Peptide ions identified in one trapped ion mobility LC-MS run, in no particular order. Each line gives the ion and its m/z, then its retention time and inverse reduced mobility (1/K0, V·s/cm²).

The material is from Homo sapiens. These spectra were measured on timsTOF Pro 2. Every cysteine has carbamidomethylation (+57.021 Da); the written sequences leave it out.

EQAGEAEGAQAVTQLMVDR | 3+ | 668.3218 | 71.3 min | 0.979
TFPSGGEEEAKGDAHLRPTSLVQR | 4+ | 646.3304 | 51.0 min | 0.949
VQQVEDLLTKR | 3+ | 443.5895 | 53.1 min | 0.764
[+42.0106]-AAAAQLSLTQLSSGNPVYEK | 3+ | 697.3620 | 87.9 min | 0.989
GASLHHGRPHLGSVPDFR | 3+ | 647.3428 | 39.3 min | 0.922
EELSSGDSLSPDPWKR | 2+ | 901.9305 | 57.7 min | 1.129
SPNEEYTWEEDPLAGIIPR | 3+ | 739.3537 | 95.6 min | 0.975
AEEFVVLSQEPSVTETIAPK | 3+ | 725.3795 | 81.1 min | 1.022
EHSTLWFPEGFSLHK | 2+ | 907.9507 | 74.3 min | 1.136
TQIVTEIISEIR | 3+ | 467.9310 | 87.7 min | 0.791
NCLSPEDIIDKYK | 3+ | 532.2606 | 68.0 min | 0.852
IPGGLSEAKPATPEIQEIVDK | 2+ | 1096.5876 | 69.2 min | 1.294
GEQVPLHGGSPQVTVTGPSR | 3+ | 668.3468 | 51.3 min | 0.887
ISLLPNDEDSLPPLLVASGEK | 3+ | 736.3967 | 96.1 min | 1.013
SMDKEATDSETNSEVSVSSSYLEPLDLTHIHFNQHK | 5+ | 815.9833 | 76.6 min | 1.037
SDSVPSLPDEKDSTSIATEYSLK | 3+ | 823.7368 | 70.2 min | 1.003
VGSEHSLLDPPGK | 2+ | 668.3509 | 43.0 min | 1.024
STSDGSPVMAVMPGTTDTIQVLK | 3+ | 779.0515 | 85.0 min | 1.034
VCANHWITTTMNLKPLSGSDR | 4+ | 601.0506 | 68.1 min | 0.917
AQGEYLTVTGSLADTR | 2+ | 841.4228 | 64.0 min | 1.105
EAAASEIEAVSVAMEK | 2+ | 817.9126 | 72.0 min | 1.068
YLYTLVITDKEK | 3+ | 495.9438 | 62.6 min | 0.846
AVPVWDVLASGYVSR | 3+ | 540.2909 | 90.7 min | 0.891
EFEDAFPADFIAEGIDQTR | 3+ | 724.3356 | 97.2 min | 1.004
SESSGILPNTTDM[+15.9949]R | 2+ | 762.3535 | 47.5 min | 1.020
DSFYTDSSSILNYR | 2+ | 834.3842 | 76.2 min | 1.096
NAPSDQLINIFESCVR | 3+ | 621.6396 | 90.5 min | 0.877
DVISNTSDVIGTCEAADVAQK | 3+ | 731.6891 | 69.4 min | 1.004
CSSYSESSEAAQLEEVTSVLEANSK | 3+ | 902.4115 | 88.0 min | 1.129
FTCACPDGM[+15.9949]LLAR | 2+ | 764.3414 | 57.0 min | 1.048
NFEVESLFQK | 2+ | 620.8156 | 76.2 min | 0.950
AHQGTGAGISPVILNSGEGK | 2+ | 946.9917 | 52.9 min | 1.146
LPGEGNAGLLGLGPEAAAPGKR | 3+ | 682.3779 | 67.5 min | 1.028
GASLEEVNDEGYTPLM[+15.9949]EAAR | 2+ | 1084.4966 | 66.5 min | 1.180
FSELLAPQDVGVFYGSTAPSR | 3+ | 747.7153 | 87.2 min | 1.020
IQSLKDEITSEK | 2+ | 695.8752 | 44.0 min | 1.036
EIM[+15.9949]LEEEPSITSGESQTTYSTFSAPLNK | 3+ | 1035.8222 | 80.3 min | 1.143
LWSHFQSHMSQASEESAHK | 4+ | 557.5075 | 37.7 min | 0.876
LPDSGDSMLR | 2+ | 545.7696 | 49.5 min | 0.905
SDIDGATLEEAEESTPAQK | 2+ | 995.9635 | 58.7 min | 1.171
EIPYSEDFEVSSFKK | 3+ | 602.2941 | 67.4 min | 0.898
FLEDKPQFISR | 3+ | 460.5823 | 56.3 min | 0.845
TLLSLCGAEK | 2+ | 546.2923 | 57.2 min | 0.893
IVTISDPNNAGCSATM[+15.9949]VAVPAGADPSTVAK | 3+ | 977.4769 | 69.3 min | 1.186
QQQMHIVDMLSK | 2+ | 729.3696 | 59.0 min | 1.052
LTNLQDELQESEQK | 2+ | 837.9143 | 57.5 min | 1.091
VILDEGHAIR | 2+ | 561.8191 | 42.5 min | 0.933
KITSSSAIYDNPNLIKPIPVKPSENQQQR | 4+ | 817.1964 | 59.4 min | 1.080
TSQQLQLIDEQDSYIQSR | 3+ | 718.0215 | 68.4 min | 0.951
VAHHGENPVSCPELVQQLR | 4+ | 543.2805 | 53.1 min | 0.902
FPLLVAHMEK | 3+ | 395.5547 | 61.7 min | 0.772
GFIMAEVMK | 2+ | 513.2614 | 69.3 min | 0.879
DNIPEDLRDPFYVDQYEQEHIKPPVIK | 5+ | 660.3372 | 80.5 min | 0.954
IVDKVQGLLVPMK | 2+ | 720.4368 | 66.1 min | 1.057
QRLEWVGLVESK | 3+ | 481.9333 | 64.1 min | 0.817
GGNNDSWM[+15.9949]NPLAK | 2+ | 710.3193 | 54.8 min | 1.003
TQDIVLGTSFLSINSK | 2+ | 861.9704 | 84.2 min | 1.107
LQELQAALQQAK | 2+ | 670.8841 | 58.5 min | 1.017
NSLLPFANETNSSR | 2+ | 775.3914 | 66.6 min | 1.068
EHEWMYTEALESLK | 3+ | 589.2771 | 76.6 min | 0.859
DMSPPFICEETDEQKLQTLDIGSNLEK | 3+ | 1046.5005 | 86.6 min | 1.079
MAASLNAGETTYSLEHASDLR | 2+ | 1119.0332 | 65.6 min | 1.344
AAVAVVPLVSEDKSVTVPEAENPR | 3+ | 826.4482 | 71.5 min | 1.118
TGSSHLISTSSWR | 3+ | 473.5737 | 44.3 min | 0.817